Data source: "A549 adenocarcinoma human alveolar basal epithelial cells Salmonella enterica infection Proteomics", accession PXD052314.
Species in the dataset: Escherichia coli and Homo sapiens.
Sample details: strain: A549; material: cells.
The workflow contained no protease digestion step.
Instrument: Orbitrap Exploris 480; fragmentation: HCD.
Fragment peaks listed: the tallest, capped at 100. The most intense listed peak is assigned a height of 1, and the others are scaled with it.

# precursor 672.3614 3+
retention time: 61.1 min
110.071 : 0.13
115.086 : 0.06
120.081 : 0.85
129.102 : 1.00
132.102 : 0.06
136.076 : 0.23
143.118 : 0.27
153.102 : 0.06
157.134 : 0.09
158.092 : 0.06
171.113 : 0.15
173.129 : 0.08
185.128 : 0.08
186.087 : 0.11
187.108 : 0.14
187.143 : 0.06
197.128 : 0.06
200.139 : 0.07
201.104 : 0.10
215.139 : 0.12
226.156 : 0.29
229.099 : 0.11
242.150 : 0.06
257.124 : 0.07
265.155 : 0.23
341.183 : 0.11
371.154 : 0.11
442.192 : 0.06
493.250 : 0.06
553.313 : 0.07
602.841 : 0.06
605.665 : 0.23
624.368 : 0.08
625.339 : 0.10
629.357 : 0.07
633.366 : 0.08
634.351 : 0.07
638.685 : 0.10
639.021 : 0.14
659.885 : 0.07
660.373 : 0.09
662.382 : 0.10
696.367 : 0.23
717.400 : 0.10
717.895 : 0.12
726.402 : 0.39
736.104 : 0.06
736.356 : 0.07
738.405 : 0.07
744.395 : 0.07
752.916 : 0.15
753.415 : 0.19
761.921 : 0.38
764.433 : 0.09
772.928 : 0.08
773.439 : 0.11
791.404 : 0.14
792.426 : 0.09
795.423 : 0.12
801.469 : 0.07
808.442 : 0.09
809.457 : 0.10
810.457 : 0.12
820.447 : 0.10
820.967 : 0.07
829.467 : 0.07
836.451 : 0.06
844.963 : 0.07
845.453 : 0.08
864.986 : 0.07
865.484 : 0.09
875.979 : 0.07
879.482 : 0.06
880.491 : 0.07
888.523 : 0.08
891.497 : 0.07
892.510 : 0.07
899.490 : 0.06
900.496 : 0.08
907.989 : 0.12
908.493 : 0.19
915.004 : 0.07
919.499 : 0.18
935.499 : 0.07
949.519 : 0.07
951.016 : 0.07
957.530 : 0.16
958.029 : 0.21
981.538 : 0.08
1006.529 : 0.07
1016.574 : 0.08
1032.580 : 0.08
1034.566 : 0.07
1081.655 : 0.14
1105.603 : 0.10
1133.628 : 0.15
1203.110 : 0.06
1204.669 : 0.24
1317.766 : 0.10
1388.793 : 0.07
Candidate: QGGAKRVIISAPSADAPMFV
Certainty: strong, 90%
Modified residues: none
Chemical formula: C89H147N25O26S
Calculated monoisotopic mass: 2014.0670 Da
Mass error: -2.3 ppm
Share of listed intensity explained: 29%
From protein: Glyceraldehyde-3-phosphate dehydrogenase (GAPDH, P04406)
Protein positions: 113-132
Protein's organism: Homo sapiens
Stretches of unproven order: Q1-G2, G3-A11, P12-S13, A14-D15
Ion assignments:
m/z 120.081: imm. F
m/z 158.092: a2
m/z 186.087: b2
m/z 265.155: y2
m/z 371.154: internal PSAD
m/z 442.192: internal PSADA
m/z 493.250: y4
m/z 624.368: b13-H2O²⁺
m/z 633.366: b13²⁺
m/z 659.885: b14-H2O²⁺
m/z 660.373: b14-NH3²⁺
m/z 717.400: b15-H2O²⁺
m/z 717.895: b15-NH3²⁺
m/z 726.402: b15²⁺
m/z 752.916: b16-H2O²⁺
m/z 753.415: b16-NH3²⁺
m/z 761.921: b16²⁺
m/z 810.457: b17²⁺
m/z 875.979: b18²⁺
m/z 935.499: y19-NH3²⁺
m/z 949.519: b19²⁺
m/z 1081.655: b11